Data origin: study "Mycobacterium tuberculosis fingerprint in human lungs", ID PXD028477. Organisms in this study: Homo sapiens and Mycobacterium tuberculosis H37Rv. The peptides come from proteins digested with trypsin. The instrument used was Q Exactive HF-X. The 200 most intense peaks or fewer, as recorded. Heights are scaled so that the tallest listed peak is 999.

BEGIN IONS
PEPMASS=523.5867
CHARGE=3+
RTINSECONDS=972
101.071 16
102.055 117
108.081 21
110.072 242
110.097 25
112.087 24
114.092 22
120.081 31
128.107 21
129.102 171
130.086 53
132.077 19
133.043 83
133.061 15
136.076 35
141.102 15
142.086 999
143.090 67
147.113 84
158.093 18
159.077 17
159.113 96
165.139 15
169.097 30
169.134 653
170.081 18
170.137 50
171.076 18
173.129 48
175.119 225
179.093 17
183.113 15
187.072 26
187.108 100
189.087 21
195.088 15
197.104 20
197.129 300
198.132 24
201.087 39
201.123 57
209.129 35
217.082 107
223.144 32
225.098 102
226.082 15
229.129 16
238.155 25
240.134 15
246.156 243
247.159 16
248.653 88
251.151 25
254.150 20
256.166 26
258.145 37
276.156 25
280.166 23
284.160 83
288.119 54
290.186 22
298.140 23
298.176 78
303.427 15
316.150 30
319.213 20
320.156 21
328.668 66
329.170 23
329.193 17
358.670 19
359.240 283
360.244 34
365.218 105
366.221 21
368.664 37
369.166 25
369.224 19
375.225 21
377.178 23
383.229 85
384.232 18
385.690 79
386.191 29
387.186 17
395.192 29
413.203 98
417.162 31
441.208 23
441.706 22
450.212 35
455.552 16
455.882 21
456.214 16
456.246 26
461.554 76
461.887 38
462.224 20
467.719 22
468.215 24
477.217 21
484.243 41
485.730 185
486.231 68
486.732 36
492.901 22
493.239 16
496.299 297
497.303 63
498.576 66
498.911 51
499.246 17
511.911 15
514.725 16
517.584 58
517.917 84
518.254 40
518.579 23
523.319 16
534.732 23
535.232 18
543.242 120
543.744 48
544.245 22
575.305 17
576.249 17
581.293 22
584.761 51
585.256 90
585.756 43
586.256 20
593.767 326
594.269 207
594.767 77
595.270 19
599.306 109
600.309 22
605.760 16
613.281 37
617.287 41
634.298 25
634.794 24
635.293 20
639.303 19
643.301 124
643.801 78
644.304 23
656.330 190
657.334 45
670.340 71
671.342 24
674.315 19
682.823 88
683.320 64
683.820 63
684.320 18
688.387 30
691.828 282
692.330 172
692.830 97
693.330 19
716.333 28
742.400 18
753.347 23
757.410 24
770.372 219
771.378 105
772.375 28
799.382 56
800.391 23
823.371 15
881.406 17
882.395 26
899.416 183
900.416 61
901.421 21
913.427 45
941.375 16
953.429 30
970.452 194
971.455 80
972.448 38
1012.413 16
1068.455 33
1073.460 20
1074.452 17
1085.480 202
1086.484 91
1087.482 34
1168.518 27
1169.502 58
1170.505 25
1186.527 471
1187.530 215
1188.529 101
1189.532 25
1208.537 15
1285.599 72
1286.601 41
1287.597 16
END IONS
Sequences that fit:
  K[+58.0055]PVTDAENC[+57.0215]HLAR, likely, 75%
Neutral mass: 1567.738 Da
Peak annotations: [(102.055, "immonium E"), (110.072, "immonium H"), (112.087, "immonium R-NH3"), (133.043, "immonium C(cam)"), (158.093, "y1-NH3"), (159.077, "int(DA-CO)"), (159.113, "a1"), (169.134, "int(PV-CO)"), (170.137, "int(PV-CO) isotope"), (173.129, "int(VT-CO)"), (175.119, "y1"), (183.113, "b3-H2O^2"), (187.072, "int(DA)"), (189.087, "int(TD-CO)"), (197.129, "int(PV)"), (198.132, "int(PV) isotope"), (201.087, "int(AE)"), (201.123, "int(VT)"), (217.082, "int(TD)"), (229.129, "y2-NH3"), (246.156, "y2"), (247.159, "y2 isotope"), (248.653, "y4^2"), (251.151, "int(HL)"), (256.166, "a2"), (280.166, "int(PVT-H2O)"), (284.160, "b2"), (288.119, "int(TDA)"), (298.140, "int(VTD-H2O)"), (298.176, "int(PVT)"), (316.150, "int(VTD)"), (320.156, "y5-NH3^2"), (328.668, "y5^2"), (329.170, "y5^2 isotope"), (359.240, "y3"), (360.244, "y3 isotope"), (365.218, "b3-H2O"), (366.221, "b3-H2O isotope"), (377.178, "y6-NH3^2"), (383.229, "b3"), (384.232, "b3 isotope"), (385.690, "y6^2"), (386.191, "y6^2 isotope"), (387.186, "int(VTDA)"), (413.203, "int(PVTD)"), (417.162, "int(TDAE)"), (441.208, "y7-H2O^2"), (441.706, "y7-H2O^2 isotope"), (450.212, "y7^2"), (461.554, "y12^3"), (461.887, "y12^3 isotope"), (462.224, "y12^3 2nd isotope"), (477.217, "y8-NH3^2"), (484.243, "int(PVTDA)"), (485.730, "y8^2"), (486.231, "y8^2 isotope"), (486.732, "y8^2 2nd isotope"), (496.299, "y4"), (497.303, "y4 isotope"), (517.584, "precursor-H2O^3"), (517.917, "precursor-NH3^3"), (518.254, "precursor-NH3^3 isotope"), (534.732, "y9-NH3^2"), (535.232, "y9-NH3^2 isotope"), (543.242, "y9^2"), (543.744, "y9^2 isotope"), (544.245, "y9^2 2nd isotope"), (581.293, "b5-H2O"), (584.761, "y10-H2O^2"), (585.256, "y10-NH3^2"), (585.756, "y10-NH3^2 isotope"), (586.256, "y10-NH3^2 2nd isotope"), (593.767, "y10^2"), (594.269, "y10^2 isotope"), (594.767, "y10^2 2nd isotope"), (595.270, "y10^2 3rd isotope"), (599.306, "b5"), (600.309, "b5 isotope"), (605.760, "b10^2"), (613.281, "int(PVTDAE)"), (634.298, "y11-H2O^2"), (634.794, "y11-H2O^2 isotope"), (635.293, "y11-H2O^2 2nd isotope"), (639.303, "y5-NH3"), (643.301, "y11^2"), (643.801, "y11^2 isotope"), (644.304, "y11^2 2nd isotope"), (656.330, "y5"), (657.334, "y5 isotope"), (670.340, "b6"), (671.342, "b6 isotope"), (682.823, "y12-H2O^2"), (683.320, "y12-H2O^2 isotope"), (683.820, "y12-H2O^2 2nd isotope"), (684.320, "y12-H2O^2 3rd isotope"), (691.828, "y12^2"), (692.330, "y12^2 isotope"), (692.830, "y12^2 2nd isotope"), (693.330, "y12^2 3rd isotope"), (753.347, "y6-NH3"), (770.372, "y6"), (771.378, "y6 isotope"), (772.375, "y6 2nd isotope"), (799.382, "b7"), (800.391, "b7 isotope"), (881.406, "y7-H2O"), (882.395, "y7-NH3"), (899.416, "y7"), (900.416, "y7 isotope"), (901.421, "y7 2nd isotope"), (913.427, "b8"), (953.429, "y8-NH3"), (970.452, "y8"), (971.455, "y8 isotope"), (1068.455, "y9-NH3"), (1073.460, "b9"), (1085.480, "y9"), (1086.484, "y9 isotope"), (1087.482, "y9 2nd isotope"), (1168.518, "y10-H2O"), (1169.502, "y10-NH3"), (1170.505, "y10-NH3 isotope"), (1186.527, "y10"), (1187.530, "y10 isotope"), (1188.529, "y10 2nd isotope"), (1189.532, "y10 3rd isotope"), (1285.599, "y11"), (1286.601, "y11 isotope"), (1287.597, "y11 2nd isotope")]